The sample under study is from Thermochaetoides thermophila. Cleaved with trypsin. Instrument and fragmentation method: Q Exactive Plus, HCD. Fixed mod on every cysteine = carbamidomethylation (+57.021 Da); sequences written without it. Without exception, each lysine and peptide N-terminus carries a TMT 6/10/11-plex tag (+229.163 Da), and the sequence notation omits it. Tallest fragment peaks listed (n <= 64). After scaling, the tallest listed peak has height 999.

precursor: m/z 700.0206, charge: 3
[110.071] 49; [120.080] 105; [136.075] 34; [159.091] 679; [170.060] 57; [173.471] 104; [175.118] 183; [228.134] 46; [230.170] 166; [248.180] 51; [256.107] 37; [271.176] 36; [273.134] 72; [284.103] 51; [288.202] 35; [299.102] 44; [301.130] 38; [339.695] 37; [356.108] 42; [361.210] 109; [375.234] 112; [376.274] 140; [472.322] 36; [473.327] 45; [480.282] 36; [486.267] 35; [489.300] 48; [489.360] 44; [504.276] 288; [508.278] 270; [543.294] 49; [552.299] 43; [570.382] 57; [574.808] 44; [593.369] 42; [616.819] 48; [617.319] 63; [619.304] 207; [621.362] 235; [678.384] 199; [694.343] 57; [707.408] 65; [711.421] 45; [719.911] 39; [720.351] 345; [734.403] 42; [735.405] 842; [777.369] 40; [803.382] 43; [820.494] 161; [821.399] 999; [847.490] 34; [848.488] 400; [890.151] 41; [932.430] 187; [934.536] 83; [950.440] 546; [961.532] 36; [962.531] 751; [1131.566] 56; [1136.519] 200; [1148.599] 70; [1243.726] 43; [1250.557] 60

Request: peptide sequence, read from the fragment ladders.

The precursor at m/z 700.0206, charge 3+, has a neutral mass of 2097.040 Da.

Starting from water plus a proton (19.018), the y series reads from the C-terminus:
y1 175.118: +156.100 = R
y2 288.202: +113.084 = L/I
y3 375.234: +87.032 = S
y4 504.276: +129.042 = E
y5 619.304: +115.028 = D
y6 720.351: +101.047 = T
y7 821.399: +101.048 = T
y8 950.440: +129.041 = E
y9 1136.519: +186.079 = W
y10 1250.557: +114.038 = N
Difference between MH+ and the last y ion: 847.49 = a gap, not read here

Beginning at a proton (1.007), read the b ions from the N-terminus:
b1 361.210: +360.203 = M with the terminal +229.16
b2 508.278: +147.068 = F
b3 621.362: +113.084 = L/I
b4 678.384: +57.022 = G
b5 735.405: +57.021 = G
b6 848.488: +113.083 = L/I
b7 962.531: +114.043 = N

The match is MFIGGLNWETTDESLR (calculated mass 2097.040 Da). The masses do not tell L from I, so that choice is not read from the ladders.

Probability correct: 0.99
Peak identities:
175.118: y(1)
288.202: y(2)
375.234: y(3)
504.276: y(4)
619.304: y(5)
720.351: y(6)
821.399: y(7)
950.440: y(8)
1136.519: y(9)
1250.557: y(10)
361.210: b(1)
508.278: b(2)
621.362: b(3)
678.384: b(4)
735.405: b(5)
848.488: b(6)
962.531: b(7)
271.176: y(2)-NH3
486.267: y(4)-H2O
803.382: y(7)-H2O
932.430: y(8)-H2O
480.282: a(2)
593.369: a(3)
707.408: a(5)
820.494: a(6)
934.536: a(7)
694.343: parent-NH3 3+
228.134: int LN
273.134: int NW-CO
301.130: int NW
120.080: imm. F
159.091: imm. W
230.170: cleaved tag